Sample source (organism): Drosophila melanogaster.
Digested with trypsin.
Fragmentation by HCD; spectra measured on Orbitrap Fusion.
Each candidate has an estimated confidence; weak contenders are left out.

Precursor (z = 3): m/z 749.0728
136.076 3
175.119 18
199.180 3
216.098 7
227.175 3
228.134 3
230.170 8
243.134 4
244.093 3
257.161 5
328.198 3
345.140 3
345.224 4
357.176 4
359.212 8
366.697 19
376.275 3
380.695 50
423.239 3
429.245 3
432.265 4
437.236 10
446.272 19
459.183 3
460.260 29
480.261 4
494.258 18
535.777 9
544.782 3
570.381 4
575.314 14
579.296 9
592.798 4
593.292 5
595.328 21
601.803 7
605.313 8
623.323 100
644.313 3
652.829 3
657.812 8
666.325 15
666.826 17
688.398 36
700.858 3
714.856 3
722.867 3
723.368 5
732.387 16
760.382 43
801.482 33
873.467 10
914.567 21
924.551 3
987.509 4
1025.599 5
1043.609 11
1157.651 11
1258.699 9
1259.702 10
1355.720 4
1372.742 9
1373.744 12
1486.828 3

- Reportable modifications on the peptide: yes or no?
  Yes. On the peptide: a TMT 6/10/11-plex tag on the N-terminus.

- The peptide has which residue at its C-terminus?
  Arginine, symbol R.

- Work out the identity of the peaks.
  175.119 = y1 +R; 345.224 = y3 +AV; 446.272 = y4 +T; 575.314 = y5 +E; 688.398 = y6 +L; 801.482 = y7 +I; 914.567 = y8 +L; 1043.609 = y9 +E; 1157.651 = y10 +N; 1258.699 = y11 +T; 1372.742 = y12 +N; 359.212 = b1 +[TMT6plex]-E; 460.260 = b2 +T; 623.323 = b3 +Y; 760.382 = b4 +H; 380.695 = b4(2+); 873.467 = b5 +L; 437.236 = b5(2+); 987.509 = b6 +N; 494.258 = b6(2+); 544.782 = b7(2+) +T; 601.803 = b8(2+) +N; 666.325 = b9(2+) +E; 722.867 = b10(2+) +L; 257.161 = y2-NH3; 328.198 = y3-NH3; 429.245 = y4-NH3; 1025.599 = y9-H2O; 1355.720 = y12-NH3; 605.313 = b3-H2O; 535.777 = b7-H2O(2+); 592.798 = b8-H2O(2+); 593.292 = b8-NH3(2+); 657.812 = b9-NH3(2+); 432.265 = a2; 595.328 = a3; 732.387 = a4; 199.180 = internal LI-CO; 216.098 = internal NT; 227.175 = internal LI; 228.134 = internal LN; 243.134 = internal EL; 244.093 = internal NE; 345.140 = internal TNE; 357.176 = internal NEL; 459.183 = internal NTNE; 136.076 = immonium Y; 230.170 = whole tag; 666.826 = b9(2+) iso1; 723.368 = b10(2+) iso1; 1259.702 = y11 iso1; 1373.744 = y12 iso1

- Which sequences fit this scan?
  [TMT6plex]-ETYHLNTNELILETAVR, probability 99%

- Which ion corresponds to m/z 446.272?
  The ion y4 gives the peak at m/z 446.272; it corresponds to the last 4 residues (TAVR), charge 1+.

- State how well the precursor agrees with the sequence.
  The m/z should be 749.0724 in theory, so the error is +0.6 ppm.

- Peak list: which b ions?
  b1, b2, b3, b4, b5, b6, b7, b8, b9 and b10.